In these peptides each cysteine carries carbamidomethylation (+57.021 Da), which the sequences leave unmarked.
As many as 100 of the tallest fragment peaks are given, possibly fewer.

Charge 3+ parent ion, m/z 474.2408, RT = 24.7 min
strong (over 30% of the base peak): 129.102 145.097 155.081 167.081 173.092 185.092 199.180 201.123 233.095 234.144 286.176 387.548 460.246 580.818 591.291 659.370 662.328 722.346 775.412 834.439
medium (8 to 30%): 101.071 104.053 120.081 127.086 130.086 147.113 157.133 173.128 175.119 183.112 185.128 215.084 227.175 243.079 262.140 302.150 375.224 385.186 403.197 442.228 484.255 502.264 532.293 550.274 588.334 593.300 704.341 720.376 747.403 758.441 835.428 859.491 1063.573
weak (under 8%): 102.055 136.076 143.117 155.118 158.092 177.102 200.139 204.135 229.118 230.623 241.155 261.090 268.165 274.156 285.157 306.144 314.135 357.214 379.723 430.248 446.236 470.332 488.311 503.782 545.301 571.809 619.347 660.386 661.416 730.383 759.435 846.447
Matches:
1. EMPGFTVAKPESK, 0.99
Modified residues: none | Elemental formula: C63H101N15O20S | Precursor error: -4.4 ppm | Matched intensity: 35% | Bonds covered: 10 of 12 | Precursor neutral mass: 1419.701 Da | Residues whose order the peaks leave open: E1-M2, P10-E11
Annotated peaks: a1 = 102.055; imm(M) = 104.053; imm(F) = 120.081; y1-H2O = 129.102; y1-NH3 = 130.086; y1 = 147.113; y3-H2O^2+ = 173.092; y4^2+ = 230.623; a2 = 233.095; y2 = 234.144; b2-H2O = 243.079; b2 = 261.090; internal PGF = 302.150; internal GFT = 306.144; internal PES = 314.135; y7^2+ = 379.723; y11^3+ = 387.548; internal PGFT = 403.197; y8^2+ = 430.248; y4-H2O = 442.228; internal PGFTV = 502.264; y9^2+ = 503.782; y10^2+ = 532.293; y11-H2O^2+ = 571.809; y11^2+ = 580.818; y5 = 588.334; y6 = 659.370; y7 = 758.441; y8 = 859.491; y10 = 1063.573

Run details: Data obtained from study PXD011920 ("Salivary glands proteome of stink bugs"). Conditions of this sample: material: salivary glands (mature females); extract: soluble protein, trypsin digest. The proteins were cleaved with trypsin. For these measurements the instrument was Q Exactive Plus.